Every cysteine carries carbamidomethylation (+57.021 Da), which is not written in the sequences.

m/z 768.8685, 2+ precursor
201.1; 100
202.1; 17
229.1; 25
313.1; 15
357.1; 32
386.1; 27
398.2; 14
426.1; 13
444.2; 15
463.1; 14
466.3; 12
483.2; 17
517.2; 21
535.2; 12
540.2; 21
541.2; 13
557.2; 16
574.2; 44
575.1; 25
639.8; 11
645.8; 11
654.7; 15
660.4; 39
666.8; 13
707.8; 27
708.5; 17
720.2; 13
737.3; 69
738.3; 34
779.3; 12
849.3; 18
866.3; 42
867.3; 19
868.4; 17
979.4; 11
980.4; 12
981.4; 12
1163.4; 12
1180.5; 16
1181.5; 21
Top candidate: DIQSNIEYGNQQK
Est. probability: 99%
Molecular formula: C64H101N19O25
Precursor error: +0.6 ppm
Matched intensity: 60%
Bond coverage: 8 of 12
Neutral mass: 1535.722 Da
Order not fixed by the main ion series: D1-I2, N10-K13
Fragment matches:
201.1,a2
229.1,b2
357.1,b3
386.1,y3-NH3
426.1,b4-H2O
444.2,b4
517.2,y4
540.2,b5-H2O
557.2,y5-NH3
574.2,y5
654.7,y11^2
737.3,y6
738.3,y6 iso1
849.3,y7-NH3
866.3,y7
867.3,y7 iso1
979.4,y8
1180.5,y10

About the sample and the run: Biological source: Trichodesmium erythraeum IMS101. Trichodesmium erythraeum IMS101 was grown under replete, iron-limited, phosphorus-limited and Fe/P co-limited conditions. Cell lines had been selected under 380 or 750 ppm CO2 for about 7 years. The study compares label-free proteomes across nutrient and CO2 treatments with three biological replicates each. Sample details: strain: IMS101. Peptides were produced with trypsin as the protease. Which instrument? Orbitrap Fusion. Fragment tolerance: 0.5 m/z.